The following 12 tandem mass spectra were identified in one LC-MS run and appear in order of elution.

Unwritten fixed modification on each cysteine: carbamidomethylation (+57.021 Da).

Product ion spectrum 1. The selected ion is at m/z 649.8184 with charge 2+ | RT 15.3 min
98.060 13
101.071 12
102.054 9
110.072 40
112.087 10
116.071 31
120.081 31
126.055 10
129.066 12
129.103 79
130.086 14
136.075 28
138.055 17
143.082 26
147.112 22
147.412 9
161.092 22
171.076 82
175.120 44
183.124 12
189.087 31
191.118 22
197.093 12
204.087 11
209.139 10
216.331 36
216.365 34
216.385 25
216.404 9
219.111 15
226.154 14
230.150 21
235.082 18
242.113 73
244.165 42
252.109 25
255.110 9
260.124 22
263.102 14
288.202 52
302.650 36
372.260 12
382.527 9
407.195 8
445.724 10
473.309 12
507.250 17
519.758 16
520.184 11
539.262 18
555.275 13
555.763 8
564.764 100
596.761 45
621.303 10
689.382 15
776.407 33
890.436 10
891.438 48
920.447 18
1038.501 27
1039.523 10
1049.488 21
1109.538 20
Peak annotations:
| m/z | ion |
|---|---|
| 102.054 | imm(E) |
| 120.081 | imm(F) |
| 129.103 | y1-H2O |
| 130.086 | y1-NH3 |
| 147.112 | y1 |
| 161.092 | a2 |
| 171.076 | b2-H2O |
| 189.087 | b2 |
| 226.154 | y2-H2O |
| 242.113 | b3-H2O |
| 244.165 | y2 |
| 260.124 | b3 |
| 372.260 | y3 |
| 407.195 | b4 |
| 473.309 | y4 |
| 519.758 | y9^2 |
| 555.275 | y10^2 |
| 689.382 | y6 |
| 776.407 | y7 |
| 891.438 | y8 |
| 1038.501 | y9 |
| 1109.538 | y10 |
Candidates:
1. STAFDSSETKPK as its M+1 isotope, 0.99
Chemical formula: C55H88N14O22
Residues the ladder does not order: S1-T2, S7-E8

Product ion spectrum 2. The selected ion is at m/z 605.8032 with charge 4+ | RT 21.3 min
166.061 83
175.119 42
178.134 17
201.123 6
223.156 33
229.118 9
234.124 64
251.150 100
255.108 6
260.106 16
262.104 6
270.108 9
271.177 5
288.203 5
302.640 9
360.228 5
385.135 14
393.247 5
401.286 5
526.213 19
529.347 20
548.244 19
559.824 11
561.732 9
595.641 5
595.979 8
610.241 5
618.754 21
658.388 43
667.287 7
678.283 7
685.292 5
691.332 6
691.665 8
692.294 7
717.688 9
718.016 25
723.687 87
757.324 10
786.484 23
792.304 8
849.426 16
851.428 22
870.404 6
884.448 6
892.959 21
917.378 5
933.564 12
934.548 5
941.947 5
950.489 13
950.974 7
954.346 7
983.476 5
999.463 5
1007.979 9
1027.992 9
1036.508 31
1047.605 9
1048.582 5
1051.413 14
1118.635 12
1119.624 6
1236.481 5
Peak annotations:
| m/z | ion |
|---|---|
| 175.119 | y1 |
| 223.156 | a2 |
| 251.150 | b2 |
| 270.108 | PGD internal |
| 271.177 | y2-NH3 |
| 288.203 | y2 |
| 385.135 | PGDD internal |
| 401.286 | y3 |
| 529.347 | y4 |
| 559.824 | y9^2 |
| 595.641 | y15^3 |
| 595.979 | y15^3+i |
| 658.388 | y5 |
| 678.283 | b13-NH3^2 |
| 691.332 | y18^3 |
| 691.665 | y18^3+i |
| 723.687 | y19^3 |
| 786.484 | y6 |
| 884.448 | y15-NH3^2 |
| 892.959 | y15^2 |
| 933.564 | y7 |
| 941.947 | y16-NH3^2 |
| 950.489 | y16^2 |
| 999.463 | y17-NH3^2 |
| 1007.979 | y17^2 |
| 1027.992 | y18-NH3^2 |
| 1036.508 | y18^2 |
| 1047.605 | y8 |
| 1118.635 | y9 |
Candidates:
1. IHPGDDSGRHNDANFKEQLLR as its M+1 isotope, 0.99
Chemical formula: C102H159N35O34
Residues the ladder does not order: I1-H2, S7-D12

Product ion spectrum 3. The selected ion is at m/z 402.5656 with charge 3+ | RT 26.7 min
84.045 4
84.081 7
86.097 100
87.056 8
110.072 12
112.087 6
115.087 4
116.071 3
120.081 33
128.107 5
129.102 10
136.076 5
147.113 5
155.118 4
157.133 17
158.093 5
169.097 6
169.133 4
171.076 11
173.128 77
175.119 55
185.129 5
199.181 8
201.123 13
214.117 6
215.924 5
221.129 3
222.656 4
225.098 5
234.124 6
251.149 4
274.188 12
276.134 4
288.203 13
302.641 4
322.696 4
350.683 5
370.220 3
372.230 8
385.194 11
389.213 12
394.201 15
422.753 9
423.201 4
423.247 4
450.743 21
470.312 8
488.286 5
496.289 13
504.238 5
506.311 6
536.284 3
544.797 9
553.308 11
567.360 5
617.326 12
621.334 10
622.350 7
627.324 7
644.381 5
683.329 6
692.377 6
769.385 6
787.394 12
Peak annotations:
| m/z | ion |
|---|---|
| 84.045 | imm(E-H2O) |
| 86.097 | imm(L/I) |
| 87.056 | imm(N) |
| 112.087 | imm(R-NH3) |
| 120.081 | imm(F) |
| 158.093 | y1-NH3 |
| 175.119 | y1 |
| 214.117 | b2 |
| 222.656 | y3^2 |
| 322.696 | y5^2 |
| 372.230 | y6^2 |
| 422.753 | y7^2 |
| 496.289 | y8^2 |
| 544.797 | y9-NH3^2 |
| 553.308 | y9^2 |
| 644.381 | y5 |
Candidates:
1. VNFTVAEIRR as its M+1 isotope, 0.99
Chemical formula: C53H89N17O15
Residues the ladder does not order: A6-E7, I8-R9

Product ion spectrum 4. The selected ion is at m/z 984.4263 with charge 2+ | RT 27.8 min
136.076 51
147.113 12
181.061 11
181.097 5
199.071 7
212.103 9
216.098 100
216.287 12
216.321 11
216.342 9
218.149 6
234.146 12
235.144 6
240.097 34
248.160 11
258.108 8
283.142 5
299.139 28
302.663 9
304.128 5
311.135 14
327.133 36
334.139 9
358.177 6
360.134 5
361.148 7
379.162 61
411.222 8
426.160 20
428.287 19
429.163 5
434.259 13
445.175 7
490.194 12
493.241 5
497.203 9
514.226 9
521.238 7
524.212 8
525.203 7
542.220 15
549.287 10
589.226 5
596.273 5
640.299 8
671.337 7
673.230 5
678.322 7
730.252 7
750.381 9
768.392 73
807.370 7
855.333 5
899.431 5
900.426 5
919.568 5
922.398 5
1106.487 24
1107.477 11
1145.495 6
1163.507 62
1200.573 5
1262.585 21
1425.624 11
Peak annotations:
| m/z | ion |
|---|---|
| 136.076 | imm(Y) |
| 147.113 | y1 |
| 199.071 | b2-NH3 |
| 216.098 | b2 |
| 234.146 | y2 |
| 299.139 | YY-CO internal |
| 327.133 | YY internal |
| 361.148 | b3-H2O |
| 379.162 | b3 |
| 429.163 | PSDE internal |
| 434.259 | y4 |
| 490.194 | YYY internal |
| 514.226 | a4 |
| 524.212 | b4-H2O |
| 525.203 | b4-NH3 |
| 542.220 | b4 |
| 549.287 | y5 |
| 673.230 | PSDEED internal |
| 678.322 | y6 |
| 807.370 | y7 |
| 922.398 | y8 |
| 1106.487 | y10 |
| 1145.495 | y11-H2O |
| 1163.507 | y11 |
| 1262.585 | y12 |
| 1425.624 | y13 |
Candidates:
1. SQYYYVGPSDEEDSISK as its M+1 isotope, 0.90
Chemical formula: C86H123N19O34
Residues the ladder does not order: S1-Q2, P8-S9, S14-I15

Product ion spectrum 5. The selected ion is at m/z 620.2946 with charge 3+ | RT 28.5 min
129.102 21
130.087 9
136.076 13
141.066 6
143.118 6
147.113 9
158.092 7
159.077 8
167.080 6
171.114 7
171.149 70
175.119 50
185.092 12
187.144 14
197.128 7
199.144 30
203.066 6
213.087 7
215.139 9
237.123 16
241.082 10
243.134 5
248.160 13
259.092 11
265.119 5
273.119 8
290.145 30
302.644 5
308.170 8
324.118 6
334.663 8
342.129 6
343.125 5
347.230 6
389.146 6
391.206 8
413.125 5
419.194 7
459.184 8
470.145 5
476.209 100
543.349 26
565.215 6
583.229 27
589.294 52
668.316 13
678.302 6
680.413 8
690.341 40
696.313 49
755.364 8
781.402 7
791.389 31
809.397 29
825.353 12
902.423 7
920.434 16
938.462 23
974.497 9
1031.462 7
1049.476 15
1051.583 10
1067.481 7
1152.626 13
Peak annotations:
| m/z | ion |
|---|---|
| 143.118 | a2 |
| 158.092 | y1-NH3 |
| 171.114 | b2 |
| 175.119 | y1 |
| 187.144 | TI-CO internal |
| 197.128 | TI-H2O internal |
| 215.139 | TI internal |
| 241.082 | EE-H2O internal |
| 243.134 | IE internal |
| 259.092 | EE internal |
| 273.119 | y2-NH3 |
| 290.145 | y2 |
| 308.170 | b3 |
| 389.146 | CDL internal |
| 413.125 | HCD internal |
| 459.184 | y4-NH3 |
| 470.145 | GHCD internal |
| 476.209 | y4 |
| 565.215 | b5-H2O |
| 583.229 | b5 |
| 589.294 | y5 |
| 668.316 | a6 |
| 678.302 | b6-H2O |
| 690.341 | y6 |
| 696.313 | b6 |
| 781.402 | a7 |
| 791.389 | y7 |
| 809.397 | b7 |
| 902.423 | y8-H2O |
| 920.434 | y8 |
| 1031.462 | y9-H2O |
| 1049.476 | y9 |
| 1067.481 | b9 |
Candidates:
1. LGHCDLIEETTIGEDR as its M+1 isotope, 0.99
Chemical formula: C76H124N22O30S
Residues the ladder does not order: L1-G2, C4-D5, G13-E14

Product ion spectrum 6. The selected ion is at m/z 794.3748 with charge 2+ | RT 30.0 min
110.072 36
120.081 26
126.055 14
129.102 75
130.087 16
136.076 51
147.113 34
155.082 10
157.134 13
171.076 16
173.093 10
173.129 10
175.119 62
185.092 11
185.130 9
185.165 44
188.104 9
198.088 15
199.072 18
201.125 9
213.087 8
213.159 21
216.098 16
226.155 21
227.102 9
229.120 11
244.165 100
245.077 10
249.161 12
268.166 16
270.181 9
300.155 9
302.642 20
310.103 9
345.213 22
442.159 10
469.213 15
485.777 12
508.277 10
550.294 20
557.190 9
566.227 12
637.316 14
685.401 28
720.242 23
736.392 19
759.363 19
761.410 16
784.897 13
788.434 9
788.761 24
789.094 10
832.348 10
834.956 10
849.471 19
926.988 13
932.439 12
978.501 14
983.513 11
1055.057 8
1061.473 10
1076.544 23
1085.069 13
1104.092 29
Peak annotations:
| m/z | ion |
|---|---|
| 129.102 | y1-H2O |
| 130.087 | y1-NH3 |
| 136.076 | imm(Y) |
| 147.113 | y1 |
| 188.104 | a2 |
| 198.088 | b2-H2O |
| 199.072 | b2-NH3 |
| 216.098 | b2 |
| 226.155 | y2-H2O |
| 244.165 | y2 |
| 345.213 | y3 |
| 442.159 | b4-H2O |
| 508.277 | y4 |
| 557.190 | b5-NH3 |
| 637.316 | y5 |
| 720.242 | b6-NH3 |
| 736.392 | y6 |
| 832.348 | b7-H2O |
| 849.471 | y7 |
Candidates:
1. QSEDNYLVEYTPK as its M+2 isotope, 0.99
Chemical formula: C70H104N16O26
Residues the ladder does not order: Q1-S2, E3-Y6

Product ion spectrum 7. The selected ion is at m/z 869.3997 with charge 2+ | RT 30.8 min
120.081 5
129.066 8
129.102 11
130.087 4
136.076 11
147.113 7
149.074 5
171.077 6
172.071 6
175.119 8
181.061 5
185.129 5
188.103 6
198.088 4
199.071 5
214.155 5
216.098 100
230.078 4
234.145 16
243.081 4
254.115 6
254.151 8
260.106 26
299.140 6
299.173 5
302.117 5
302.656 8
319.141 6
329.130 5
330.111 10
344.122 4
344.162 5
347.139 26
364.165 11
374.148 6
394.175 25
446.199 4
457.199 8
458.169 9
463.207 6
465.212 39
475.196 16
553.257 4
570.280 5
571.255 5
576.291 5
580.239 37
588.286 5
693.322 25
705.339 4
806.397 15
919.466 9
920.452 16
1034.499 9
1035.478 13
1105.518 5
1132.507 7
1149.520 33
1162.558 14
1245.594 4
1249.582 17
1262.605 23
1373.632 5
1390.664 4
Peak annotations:
| m/z | ion |
|---|---|
| 129.102 | y1-H2O |
| 130.087 | y1-NH3 |
| 147.113 | y1 |
| 188.103 | a2 |
| 198.088 | b2-H2O |
| 199.071 | b2-NH3 |
| 216.098 | b2 |
| 230.078 | ND internal |
| 234.145 | y2 |
| 260.106 | MQ internal |
| 319.141 | a3 |
| 329.130 | b3-H2O |
| 330.111 | b3-NH3 |
| 344.122 | NDN internal |
| 347.139 | b3 |
| 374.148 | NMQ internal |
| 394.175 | y3 |
| 458.169 | b4-NH3 |
| 465.212 | y4 |
| 475.196 | b4 |
| 571.255 | b5-NH3 |
| 580.239 | y5 |
| 588.286 | b5 |
| 693.322 | y6 |
| 920.452 | y8 |
| 1035.478 | y9 |
| 1149.520 | y10 |
| 1262.605 | y11 |
| 1373.632 | y12-NH3 |
| 1390.664 | y12 |
Candidates:
1. TNMQINDNLLDACSK as its M+1 isotope, 0.99
Chemical formula: C69H117N21O27S2
Residues the ladder does not order: T1-N2, N8-L9

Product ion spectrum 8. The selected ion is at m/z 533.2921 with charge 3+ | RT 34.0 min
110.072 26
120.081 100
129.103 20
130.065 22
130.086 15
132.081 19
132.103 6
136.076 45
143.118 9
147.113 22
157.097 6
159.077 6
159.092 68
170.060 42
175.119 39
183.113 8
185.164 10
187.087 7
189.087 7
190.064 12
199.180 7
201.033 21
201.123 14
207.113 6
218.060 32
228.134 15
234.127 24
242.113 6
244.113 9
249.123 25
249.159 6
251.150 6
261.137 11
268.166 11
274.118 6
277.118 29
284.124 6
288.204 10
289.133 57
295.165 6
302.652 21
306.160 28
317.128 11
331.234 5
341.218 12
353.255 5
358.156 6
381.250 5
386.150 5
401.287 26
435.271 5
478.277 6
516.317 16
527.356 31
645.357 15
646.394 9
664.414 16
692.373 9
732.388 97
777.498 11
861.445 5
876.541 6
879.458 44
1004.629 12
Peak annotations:
| m/z | ion |
|---|---|
| 110.072 | imm(H) |
| 120.081 | imm(F) |
| 129.103 | y1-H2O |
| 130.086 | y1-NH3 |
| 147.113 | y1 |
| 190.064 | a2 |
| 218.060 | b2 |
| 228.134 | VGA internal |
| 268.166 | PVA internal |
| 331.234 | y3 |
| 341.218 | GAVI internal |
| 381.250 | PVAI internal |
| 527.356 | y5 |
| 664.414 | y6 |
| 777.498 | y7 |
| 1004.629 | y10 |
Candidates:
1. GCFEVGAVIHPVAIK as its M+1 isotope, 0.99
Chemical formula: C73H117N19O19S
Residues the ladder does not order: G1-C2, F3-V5, G6-V8, P11-V12, A13-I14

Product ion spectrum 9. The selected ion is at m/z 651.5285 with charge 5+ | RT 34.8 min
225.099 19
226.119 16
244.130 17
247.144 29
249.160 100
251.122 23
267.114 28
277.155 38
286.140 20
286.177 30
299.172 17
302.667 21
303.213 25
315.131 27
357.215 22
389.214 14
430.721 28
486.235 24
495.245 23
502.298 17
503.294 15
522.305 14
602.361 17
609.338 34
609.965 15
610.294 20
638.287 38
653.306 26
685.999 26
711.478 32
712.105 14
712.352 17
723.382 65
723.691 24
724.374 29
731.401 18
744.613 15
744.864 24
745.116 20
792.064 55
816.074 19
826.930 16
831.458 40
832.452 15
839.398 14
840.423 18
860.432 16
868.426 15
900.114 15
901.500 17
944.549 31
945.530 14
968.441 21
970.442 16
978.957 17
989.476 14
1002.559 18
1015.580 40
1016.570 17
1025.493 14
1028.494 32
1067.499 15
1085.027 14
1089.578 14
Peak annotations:
| m/z | ion |
|---|---|
| 303.213 | y2 |
| 315.131 | b4 |
| 503.294 | y4 |
| 602.361 | y5 |
| 731.401 | y6 |
| 792.064 | y21^3 |
| 860.432 | b9-H2O |
| 901.500 | y8 |
| 1002.559 | y9 |
| 1025.493 | y18^2 |
| 1089.578 | y10 |
Candidates:
1. AGADVFVFAPNIQQDHVTDHSTGLEVAEKR as its M+2 isotope, 0.85
Chemical formula: C142H219N41O47
Residues the ladder does not order: A1-D4, V5-A9, P10-I12, Q13-H20, G23-L24, A27-E28, K29-R30

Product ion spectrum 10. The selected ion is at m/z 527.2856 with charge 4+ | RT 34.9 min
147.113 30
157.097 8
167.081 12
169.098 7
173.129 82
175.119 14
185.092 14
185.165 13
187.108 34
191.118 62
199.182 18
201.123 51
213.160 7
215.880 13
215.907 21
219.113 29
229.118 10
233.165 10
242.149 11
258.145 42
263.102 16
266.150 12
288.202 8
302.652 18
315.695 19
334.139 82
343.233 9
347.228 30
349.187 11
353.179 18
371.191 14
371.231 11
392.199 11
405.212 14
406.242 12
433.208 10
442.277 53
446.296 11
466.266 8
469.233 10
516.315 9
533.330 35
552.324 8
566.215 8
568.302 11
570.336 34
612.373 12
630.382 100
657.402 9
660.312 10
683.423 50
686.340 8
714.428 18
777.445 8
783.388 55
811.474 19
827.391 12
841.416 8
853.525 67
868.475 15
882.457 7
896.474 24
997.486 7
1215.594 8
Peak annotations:
| m/z | ion |
|---|---|
| 147.113 | y1 |
| 191.118 | a2 |
| 219.113 | b2 |
| 242.149 | AGL internal |
| 258.145 | VSA internal |
| 315.695 | y6^2 |
| 334.139 | b3 |
| 347.228 | y3 |
| 371.191 | PSVS internal |
| 405.212 | a4 |
| 433.208 | b4 |
| 446.296 | y4 |
| 469.233 | PPHH internal |
| 533.330 | y5 |
| 568.302 | PPHHV internal |
| 612.373 | y6-H2O |
| 630.382 | y6 |
| 777.445 | y7 |
| 1215.594 | b12 |
Candidates:
1. AFDVPPHHVSAGLFPSVSLK as its M+1 isotope, 0.99
Chemical formula: C99H149N25O26
Residues the ladder does not order: A1-F2, P5-G12, S18-L19

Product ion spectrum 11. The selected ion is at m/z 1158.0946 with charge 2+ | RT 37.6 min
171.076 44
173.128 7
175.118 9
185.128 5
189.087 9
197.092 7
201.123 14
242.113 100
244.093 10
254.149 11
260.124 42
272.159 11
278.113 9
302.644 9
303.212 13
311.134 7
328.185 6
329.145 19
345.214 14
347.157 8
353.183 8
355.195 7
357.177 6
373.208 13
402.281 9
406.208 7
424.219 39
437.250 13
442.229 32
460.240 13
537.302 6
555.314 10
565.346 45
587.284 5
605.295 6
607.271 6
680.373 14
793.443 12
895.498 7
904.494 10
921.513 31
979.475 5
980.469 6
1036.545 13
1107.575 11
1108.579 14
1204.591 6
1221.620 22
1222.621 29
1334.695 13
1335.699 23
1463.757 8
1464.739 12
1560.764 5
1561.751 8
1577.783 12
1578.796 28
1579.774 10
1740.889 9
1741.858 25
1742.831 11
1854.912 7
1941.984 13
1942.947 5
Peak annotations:
| m/z | ion |
|---|---|
| 171.076 | b2-H2O |
| 173.128 | IS-CO internal |
| 185.128 | AI internal |
| 189.087 | b2 |
| 201.123 | IS internal |
| 242.113 | b3-H2O |
| 244.093 | NE internal |
| 254.149 | AIS-H2O internal |
| 260.124 | b3 |
| 272.159 | AIS internal |
| 278.113 | YN internal |
| 303.212 | y2 |
| 345.214 | a4 |
| 355.195 | b4-H2O |
| 357.177 | NEL internal |
| 373.208 | b4 |
| 402.281 | y3 |
| 442.229 | b5-H2O |
| 460.240 | b5 |
| 555.314 | b6-H2O |
| 565.346 | y4 |
| 680.373 | y5 |
| 904.494 | y7-NH3 |
| 921.513 | y7 |
| 979.475 | b9 |
| 980.469 | b9+i |
| 1036.545 | y8 |
| 1107.575 | y9 |
| 1108.579 | y9+i |
| 1204.591 | y10-NH3 |
| 1221.620 | y10 |
| 1222.621 | y10+i |
| 1334.695 | y11 |
| 1335.699 | y11+i |
| 1463.757 | y12 |
| 1560.764 | y13-NH3 |
| 1577.783 | y13 |
| 1578.796 | y13+i |
Candidates:
1. STAISLYNELNADQLDYVRK as its M+2 isotope, 0.85
2. STAISLYN(deam)ELNADQLDYVRK as its M+1 isotope, 0.10
Chemical formula: C101H161N27O35
Residues the ladder does not order: S1-T2, L6-Y7, Q14-L15, R19-K20

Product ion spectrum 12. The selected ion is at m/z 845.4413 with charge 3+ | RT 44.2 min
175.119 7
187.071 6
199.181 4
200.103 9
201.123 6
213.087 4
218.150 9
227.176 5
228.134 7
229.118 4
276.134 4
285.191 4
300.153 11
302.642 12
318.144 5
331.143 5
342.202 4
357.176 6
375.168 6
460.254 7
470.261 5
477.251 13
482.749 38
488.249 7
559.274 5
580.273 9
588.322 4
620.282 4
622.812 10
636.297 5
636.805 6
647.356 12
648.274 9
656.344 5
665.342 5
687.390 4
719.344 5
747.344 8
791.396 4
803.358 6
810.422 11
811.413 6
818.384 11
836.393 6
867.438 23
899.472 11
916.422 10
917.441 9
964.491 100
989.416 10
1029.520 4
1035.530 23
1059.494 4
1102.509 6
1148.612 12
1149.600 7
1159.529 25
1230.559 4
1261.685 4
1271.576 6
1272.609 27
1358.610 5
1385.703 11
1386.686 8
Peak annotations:
| m/z | ion |
|---|---|
| 187.071 | GE internal |
| 199.181 | II-CO internal |
| 201.123 | y2-NH3 |
| 218.150 | y2 |
| 227.176 | II internal |
| 228.134 | b3 |
| 229.118 | DI internal |
| 300.153 | GEL internal |
| 318.144 | PGY internal |
| 331.143 | GLC internal |
| 342.202 | DII internal |
| 357.176 | b4 |
| 375.168 | PGYG internal |
| 470.261 | b5 |
| 477.251 | y4 |
| 482.749 | y9^2 |
| 488.249 | PGYGL internal |
| 580.273 | b11^2 |
| 636.805 | b12^2 |
| 647.356 | y6 |
| 810.422 | y7 |
| 867.438 | y8 |
| 964.491 | y9 |
| 1035.530 | y10 |
| 1148.612 | y11 |
| 1159.529 | b11 |
| 1261.685 | y12 |
| 1272.609 | b12 |
| 1385.703 | b13 |
Candidates:
1. AVGELMEDAKDIIIAPGYGLCVAK as its M+1 isotope, 0.99
Chemical formula: C112H185N27O35S2
Residues the ladder does not order: A1-G3, M6-D11, G19-L20, C21-V22, A23-K24

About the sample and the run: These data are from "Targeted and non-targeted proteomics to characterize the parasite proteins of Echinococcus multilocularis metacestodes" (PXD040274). The sample originates from Echinococcus multilocularis. Recorded for this sample: material: metacestode vesicle tissue; method: nanoLC C18, Q Exactive, data-dependent label-free. The protease used was trypsin. The fragments were produced by HCD.